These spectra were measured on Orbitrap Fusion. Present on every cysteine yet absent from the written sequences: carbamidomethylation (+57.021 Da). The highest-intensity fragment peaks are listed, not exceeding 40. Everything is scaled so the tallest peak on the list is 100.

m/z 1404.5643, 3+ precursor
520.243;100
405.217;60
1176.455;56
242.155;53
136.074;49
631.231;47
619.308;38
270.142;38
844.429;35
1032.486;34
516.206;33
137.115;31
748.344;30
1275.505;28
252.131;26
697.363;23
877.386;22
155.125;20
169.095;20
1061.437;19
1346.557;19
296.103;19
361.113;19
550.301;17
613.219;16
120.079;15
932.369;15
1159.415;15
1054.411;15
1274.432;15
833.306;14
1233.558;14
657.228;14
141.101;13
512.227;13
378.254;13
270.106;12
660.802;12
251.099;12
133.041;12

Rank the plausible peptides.
K(+8)QLGDFFGMSNSYAECYPATMDDMAVDS(ph)DEEVDYSK(+8)
Conf.: 99%

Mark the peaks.
imm(F) = 120.08; imm(C(cam)) = 133.04; imm(Y) = 136.07; y1-H2O = 137.12; int(PA-CO) = 141.10; y1 = 155.13; int(PA) = 169.10; y2 = 242.16; int(SY) = 251.10; int(PAT-H2O) = 252.13; int(PAT) = 270.14; int(AEC) = 361.11; b3 = 378.25; y3 = 405.22; int(PATMD) = 516.21; y4 = 520.24; b5 = 550.30; y5 = 619.31; int(PATMDD) = 631.23; b12^2+ = 660.80; b6 = 697.36; y6 = 748.34; b7 = 844.43; y7 = 877.39; b9 = 1032.49; y19-H3PO4^2+ = 1054.41; y9-H3PO4 = 1061.44; y9 = 1159.42; y10-H3PO4 = 1176.46; b11 = 1233.56; y10 = 1274.43; y11-H3PO4 = 1275.51; y12-H3PO4 = 1346.56

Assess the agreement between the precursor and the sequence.
The m/z calculates to 1404.5635, so the error is +0.5 ppm.

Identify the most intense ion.
It is y4 at m/z 520.243: the last 4 residues (DYSK), charge 1+.

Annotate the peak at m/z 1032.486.
m/z 1032.486 = b9; the first 9 residues (KQLGDFFGM), charge 1+.

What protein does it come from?
Protein Red (IK, Q13123), residues 433 to 468.